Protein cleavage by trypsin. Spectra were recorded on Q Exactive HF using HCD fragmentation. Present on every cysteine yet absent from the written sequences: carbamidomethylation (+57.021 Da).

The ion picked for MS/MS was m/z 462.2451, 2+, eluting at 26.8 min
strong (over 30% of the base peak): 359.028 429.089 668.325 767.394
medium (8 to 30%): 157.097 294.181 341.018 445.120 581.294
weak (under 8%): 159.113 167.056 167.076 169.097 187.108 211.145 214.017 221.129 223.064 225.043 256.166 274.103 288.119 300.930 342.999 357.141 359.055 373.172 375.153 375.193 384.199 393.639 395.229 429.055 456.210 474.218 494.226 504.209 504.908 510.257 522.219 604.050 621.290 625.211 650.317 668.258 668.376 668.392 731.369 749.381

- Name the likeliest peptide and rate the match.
  #1 GVVSADTFK	99%

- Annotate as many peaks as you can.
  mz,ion
294.181,y2
395.229,y3
510.257,y4
581.294,y5
668.325,y6
767.394,y7
384.199,y7^2
157.097,b2
256.166,b3
650.317,y6-H2O
749.381,y7-H2O
375.193,y7-H2O^2
159.113,internal VS-CO
169.097,internal VS-H2O
187.108,internal VS
274.103,internal SAD
288.119,internal ADT
373.172,internal VSAD
375.153,internal SADT

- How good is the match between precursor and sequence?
  Taking 462.2453 as the calculated m/z, the error equals -0.4 ppm.

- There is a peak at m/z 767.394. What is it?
  What appears at m/z 767.394 is y7, namely the last 7 residues (VSADTFK), charge 1+.